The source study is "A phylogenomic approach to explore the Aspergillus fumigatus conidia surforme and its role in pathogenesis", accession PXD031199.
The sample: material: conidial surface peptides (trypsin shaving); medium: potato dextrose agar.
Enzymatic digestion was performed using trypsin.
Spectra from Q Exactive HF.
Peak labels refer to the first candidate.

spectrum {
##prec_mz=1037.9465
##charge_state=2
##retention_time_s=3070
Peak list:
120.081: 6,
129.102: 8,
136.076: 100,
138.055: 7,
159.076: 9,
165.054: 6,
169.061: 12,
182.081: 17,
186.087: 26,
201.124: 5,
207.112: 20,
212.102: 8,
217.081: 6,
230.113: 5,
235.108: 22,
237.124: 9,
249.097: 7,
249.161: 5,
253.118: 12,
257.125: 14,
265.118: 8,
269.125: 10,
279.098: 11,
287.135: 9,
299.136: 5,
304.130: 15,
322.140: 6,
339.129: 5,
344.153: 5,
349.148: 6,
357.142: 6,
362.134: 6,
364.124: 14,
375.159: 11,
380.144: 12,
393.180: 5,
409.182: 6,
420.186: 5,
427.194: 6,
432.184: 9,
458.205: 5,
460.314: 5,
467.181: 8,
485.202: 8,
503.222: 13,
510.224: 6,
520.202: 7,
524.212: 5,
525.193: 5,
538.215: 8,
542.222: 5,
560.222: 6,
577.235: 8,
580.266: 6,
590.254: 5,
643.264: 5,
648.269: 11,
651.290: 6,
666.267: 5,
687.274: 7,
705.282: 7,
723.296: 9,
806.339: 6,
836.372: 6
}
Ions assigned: 136.076 -> immonium Y, 169.061 -> b2-NH3, 182.081 -> y1, 186.087 -> b2, 212.102 -> internal-AGT-H2O, 230.113 -> internal-AGT, 235.108 -> y2-H2O, 253.118 -> y2, 257.125 -> b3, 269.125 -> internal-QAS-H2O, 287.135 -> internal-QAS, 304.130 -> internal-GTY-H2O, 322.140 -> internal-GTY, 344.153 -> b4, 362.134 -> internal-TDY-H2O, 380.144 -> internal-TDY, 427.194 -> b5-H2O, 542.222 -> b6-H2O, 560.222 -> b6, 705.282 -> b7-H2O, 723.296 -> b7, 836.372 -> b8
Potential peptides: {"GQASTDYIYDTSAGAGTYAY": "90%"}
PTMs: none
Monoisotopic mass: 2073.8803 Da
Matched intensity: 51%
Bond coverage: 8 of 19
Peptide ends: one end was not made by the enzyme